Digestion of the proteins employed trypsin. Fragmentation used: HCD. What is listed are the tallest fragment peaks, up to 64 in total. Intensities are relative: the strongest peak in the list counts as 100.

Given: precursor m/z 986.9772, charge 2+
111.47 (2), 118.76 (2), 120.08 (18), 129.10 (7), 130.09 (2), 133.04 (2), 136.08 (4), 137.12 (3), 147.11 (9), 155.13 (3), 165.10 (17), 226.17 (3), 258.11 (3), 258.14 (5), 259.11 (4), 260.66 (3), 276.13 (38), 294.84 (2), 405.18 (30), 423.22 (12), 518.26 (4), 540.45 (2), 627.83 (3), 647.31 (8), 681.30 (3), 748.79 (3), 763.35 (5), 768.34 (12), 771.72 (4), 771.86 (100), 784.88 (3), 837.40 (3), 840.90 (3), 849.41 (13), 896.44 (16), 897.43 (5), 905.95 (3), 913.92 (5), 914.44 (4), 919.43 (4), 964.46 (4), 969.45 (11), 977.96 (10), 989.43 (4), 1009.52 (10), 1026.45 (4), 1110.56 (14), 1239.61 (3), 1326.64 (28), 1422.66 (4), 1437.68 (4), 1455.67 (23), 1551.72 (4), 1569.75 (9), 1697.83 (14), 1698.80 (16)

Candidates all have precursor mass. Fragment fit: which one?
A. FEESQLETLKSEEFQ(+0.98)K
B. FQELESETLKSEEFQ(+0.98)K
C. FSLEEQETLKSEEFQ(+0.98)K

Selected: B, FQELESETLKSEEFQ(+0.98)K. Count the b and y ions that match: 10 for A, 18 for B and 10 for C.

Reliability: 0.99
Peak annotations:
ion	m/z
b2	276.13
b3	405.18
y11	1326.64
y12	1455.67
imm(F)	120.08
y7	896.44
y9	1110.56
y14	1697.83
b14^2+	849.41
y3	423.22
y6	768.34
p-H2O^2+	977.96
y8	1009.52
y1	147.11
b5	647.31
y1-H2O	129.10
y2-H2O	258.14
b15^2+	913.92
b2-NH3	259.11
b4	518.26
y13-NH3	1551.72
y12-H2O	1437.68
y13^2+	784.88
y14-NH3^2+	840.90
y5	681.30
y10	1239.61
int QE	258.11
y1-NH3	130.09